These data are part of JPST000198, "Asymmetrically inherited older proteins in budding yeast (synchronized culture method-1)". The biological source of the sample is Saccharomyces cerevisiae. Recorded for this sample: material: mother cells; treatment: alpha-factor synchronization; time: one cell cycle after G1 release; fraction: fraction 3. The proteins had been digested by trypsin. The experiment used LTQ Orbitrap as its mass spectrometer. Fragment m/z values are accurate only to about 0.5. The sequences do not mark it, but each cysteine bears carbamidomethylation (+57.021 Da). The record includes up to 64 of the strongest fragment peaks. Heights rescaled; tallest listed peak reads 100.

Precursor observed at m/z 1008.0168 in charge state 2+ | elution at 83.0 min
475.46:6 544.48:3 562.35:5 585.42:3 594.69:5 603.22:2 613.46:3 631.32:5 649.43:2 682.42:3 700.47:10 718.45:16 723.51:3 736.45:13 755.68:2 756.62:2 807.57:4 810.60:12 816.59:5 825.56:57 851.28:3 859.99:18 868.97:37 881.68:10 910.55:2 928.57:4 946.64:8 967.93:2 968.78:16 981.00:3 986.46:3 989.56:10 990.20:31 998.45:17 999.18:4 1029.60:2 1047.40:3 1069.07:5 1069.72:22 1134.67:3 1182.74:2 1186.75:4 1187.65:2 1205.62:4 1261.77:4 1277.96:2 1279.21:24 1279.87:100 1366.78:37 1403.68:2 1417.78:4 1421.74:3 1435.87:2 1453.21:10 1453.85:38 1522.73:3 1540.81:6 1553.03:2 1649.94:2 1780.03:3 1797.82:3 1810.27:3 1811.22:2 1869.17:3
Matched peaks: 1279.87 = y_13 | 825.56 = y_17²⁺ | 1453.85 = y_15 | 1366.78 = y_14 | 868.97 = y_18²⁺ | 1069.72 = y_11 | 859.99 = y_18-H2O²⁺ | 968.78 = y_10 | 718.45 = b_7-H2O | 736.45 = b_7 | 810.60 = y_8 | 881.68 = y_9 | 946.64 = b_9 | 594.69 = y_6 | 562.35 = b_5 | 631.32 = b_6-H2O | 1205.62 = b_12 | 928.57 = b_9-H2O | 1261.77 = y_13-H2O | 999.18 = p-H2O²⁺ | 544.48 = b_5-H2O | 723.51 = y_7 | 1421.74 = b_14 | 1134.67 = b_11 | 1182.74 = y_12 | 1553.03 = y_16 | 1649.94 = y_17 | 1435.87 = y_15-H2O | 649.43 = b_6 | 1029.60 = b_10-H2O | 1403.68 = b_14-H2O
First choice: YDSPVSSPITSASELGSIAK[+6.0201] 99%
Modifications: a heavy SILAC label on K20 | Monoisotopic mass: 2014.0202 Da | Error: -0.6 ppm | Cleavages seen: 13 of 19 | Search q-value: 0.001 | Source protein: Bud neck protein 5 (BNI5, P53890) | Measured neutral mass: 2014.019 Da | Residues whose order the peaks leave open: Y1-D2, L15-K20